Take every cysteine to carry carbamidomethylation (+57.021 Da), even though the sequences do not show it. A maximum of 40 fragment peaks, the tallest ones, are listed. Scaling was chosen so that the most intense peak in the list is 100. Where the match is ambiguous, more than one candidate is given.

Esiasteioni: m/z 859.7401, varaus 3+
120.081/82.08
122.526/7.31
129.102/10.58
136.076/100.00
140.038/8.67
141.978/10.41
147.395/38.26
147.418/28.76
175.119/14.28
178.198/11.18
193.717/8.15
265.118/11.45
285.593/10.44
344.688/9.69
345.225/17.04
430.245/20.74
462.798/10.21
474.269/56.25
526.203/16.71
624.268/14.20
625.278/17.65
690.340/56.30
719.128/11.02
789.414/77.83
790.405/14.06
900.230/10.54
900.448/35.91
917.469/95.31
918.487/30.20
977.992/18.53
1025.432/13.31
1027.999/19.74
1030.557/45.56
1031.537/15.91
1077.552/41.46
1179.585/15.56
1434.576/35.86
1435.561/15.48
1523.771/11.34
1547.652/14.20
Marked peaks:
175.119  y1
345.225  y3
474.269  y4
690.340  y6
789.414  y7
917.469  y8
1030.557  y9
1523.771  y13
1027.999  y18++
624.268  b5
1434.576  b12
1547.652  b13
900.448  y8-NH3
265.118  int YT
120.081  Imm-F
136.076  Imm-Y
Top candidate: [Gln->pyro-Glu]-QTFYTGNVCHDQLIQVTDEGIR - 99%
Monoisotopic mass: 2576.1966 Da | Mass error: +0.7 ppm | Matched intensity: 64% | Bonds covered: 11 of 21 | From protein: DNA damage-binding protein 1 (LOC113492460, A0A7E5VBV3) | Organism: Trichoplusia ni | Observed mass: 2576.198 Da | Stretches of unproven order: Q1-Y4, G6-C9, H10-Q12, T17-D18, G20-I21

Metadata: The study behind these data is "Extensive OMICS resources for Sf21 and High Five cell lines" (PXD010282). Species listed for the study: Spodoptera frugiperda and Trichoplusia ni. Experimental condition: strain: High Five; material: cells; extract: tryptic peptides, high pH reversed-phase prefractionated; method: MaxQuant Andromeda peak list, HCD FTMS. The protease used was trypsin. Fragments with a clear isotope pattern were recalculated as singly charged ions.